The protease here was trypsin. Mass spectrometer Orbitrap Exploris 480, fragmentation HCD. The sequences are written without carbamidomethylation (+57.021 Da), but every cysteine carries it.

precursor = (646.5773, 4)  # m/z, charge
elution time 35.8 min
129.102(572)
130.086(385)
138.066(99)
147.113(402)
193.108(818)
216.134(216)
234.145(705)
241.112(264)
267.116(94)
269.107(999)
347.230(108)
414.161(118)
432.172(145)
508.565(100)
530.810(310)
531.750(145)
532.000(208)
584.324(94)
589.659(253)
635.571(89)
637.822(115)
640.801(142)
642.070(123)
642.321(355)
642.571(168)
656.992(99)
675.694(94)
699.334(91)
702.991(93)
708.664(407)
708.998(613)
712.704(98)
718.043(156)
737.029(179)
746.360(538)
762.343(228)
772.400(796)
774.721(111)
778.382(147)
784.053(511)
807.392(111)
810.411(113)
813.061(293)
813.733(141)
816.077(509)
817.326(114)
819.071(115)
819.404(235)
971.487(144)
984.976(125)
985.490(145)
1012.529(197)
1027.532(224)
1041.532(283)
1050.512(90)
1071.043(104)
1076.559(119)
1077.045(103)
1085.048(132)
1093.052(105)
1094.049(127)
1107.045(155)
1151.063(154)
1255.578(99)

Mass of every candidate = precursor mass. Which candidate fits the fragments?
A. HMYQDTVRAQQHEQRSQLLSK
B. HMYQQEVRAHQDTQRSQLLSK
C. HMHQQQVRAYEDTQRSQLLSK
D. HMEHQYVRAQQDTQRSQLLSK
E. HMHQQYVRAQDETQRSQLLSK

Answer: B
Matched ions (b and y): 14 for A, 20 for B, 13 for C, 14 for D and 13 for E.

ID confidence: 99%
Ion assignments: 129.10 = y1-H2O; 130.09 = y1-NH3; 147.11 = y1; 216.13 = y2-H2O; 234.15 = y2; 241.11 = a2; 269.11 = b2; 347.23 = y3; 414.16 = b3-H2O; 432.17 = b3; 508.57 = b12 3+; 530.81 = y9 2+; 589.66 = y15 3+; 640.80 = b10 2+; 642.07 = precursor-H2O 4+; 642.32 = precursor-NH3 4+; 642.57 = precursor-NH3 4+ isotope; 708.66 = b17 3+; 709.00 = b17 3+ isotope; 718.04 = y18 3+; 746.36 = b18 3+; 762.34 = b12 2+; 772.40 = y19 3+; 784.05 = b19 3+; 813.06 = b20 3+; 816.08 = y20 3+; 817.33 = b6; 1012.53 = y17 2+; 1076.56 = y18 2+